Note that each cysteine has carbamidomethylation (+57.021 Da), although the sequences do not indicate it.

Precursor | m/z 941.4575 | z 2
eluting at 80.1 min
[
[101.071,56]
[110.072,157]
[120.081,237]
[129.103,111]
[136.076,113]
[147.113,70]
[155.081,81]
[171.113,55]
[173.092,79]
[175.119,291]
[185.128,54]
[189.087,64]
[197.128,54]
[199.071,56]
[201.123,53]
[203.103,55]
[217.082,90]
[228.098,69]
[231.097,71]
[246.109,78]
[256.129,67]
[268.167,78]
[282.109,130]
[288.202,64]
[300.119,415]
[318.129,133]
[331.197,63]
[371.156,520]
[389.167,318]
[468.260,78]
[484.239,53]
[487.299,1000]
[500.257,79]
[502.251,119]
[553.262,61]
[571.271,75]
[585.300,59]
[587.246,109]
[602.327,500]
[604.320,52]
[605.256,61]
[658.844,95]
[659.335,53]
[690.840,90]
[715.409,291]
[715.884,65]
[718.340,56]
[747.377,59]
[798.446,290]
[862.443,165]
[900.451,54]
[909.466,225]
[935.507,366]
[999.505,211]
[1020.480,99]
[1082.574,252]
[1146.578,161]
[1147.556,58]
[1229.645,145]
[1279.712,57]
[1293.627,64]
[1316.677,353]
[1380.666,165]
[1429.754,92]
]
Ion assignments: 175.119 (y1 +R), 288.202 (y2 +L), 487.299 (y5 +GAA), 602.327 (y6 +N[+0.9840]), 715.409 (y7 +L), 862.443 (y8 +M[+15.9949]), 999.505 (y9 +H), 500.257 (y9++), 1146.578 (y10 +F), 1293.627 (y11 +F), 1380.666 (y12 +S), 690.840 (y12++), 747.377 (y13++ +L), 217.082 (b2 +DT), 318.129 (b3 +T), 389.167 (b4 +A), 502.251 (b5 +L), 1020.480 (b9), 585.300 (y6-NH3), 798.446 (y8-CH4SO), 935.507 (y9-CH4SO), 1082.574 (y10-CH4SO), 1229.645 (y11-CH4SO), 1316.677 (y12-CH4SO), 658.844 (y12-CH4SO++), 1429.754 (y13-CH4SO), 199.071 (b2-H2O), 300.119 (b3-H2O), 371.156 (b4-H2O), 484.239 (b5-H2O), 571.271 (b6-H2O), 718.340 (b7-H2O), 189.087 (a2), 909.466 (precursor-CH4SO++), 155.081 (int TA-H2O), 173.092 (int TA), 185.128 (int AL), 201.123 (int LS), 203.103 (int TT), 110.072 (immonium H), 120.081 (immonium F)
Possible sequences:
1) DTTALSFFHM[+15.9949]LN[+0.9840]GAALR [secure, 99%]
Molecular formula: C83H128N22O26S
Calculated mass: 1880.9091 Da
Precursor error: -4.6 ppm
Matched intensity: 82%
Bond coverage: 13 of 16
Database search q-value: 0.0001
Source protein: Leucine-rich PPR motif-containing protein, mitochondrial (LRPPRC, P42704)
Stretches of unproven order: D1-T2, G13-A15

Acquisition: Taxonomy: Homo sapiens. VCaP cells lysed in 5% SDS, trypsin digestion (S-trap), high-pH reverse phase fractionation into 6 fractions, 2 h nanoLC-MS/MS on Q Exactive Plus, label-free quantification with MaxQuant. The sample: strain: VCaP; material: prostate cancer cell line. The digest was prepared with trypsin. Peptides were fragmented with HCD and the spectra were recorded on Q Exactive Plus.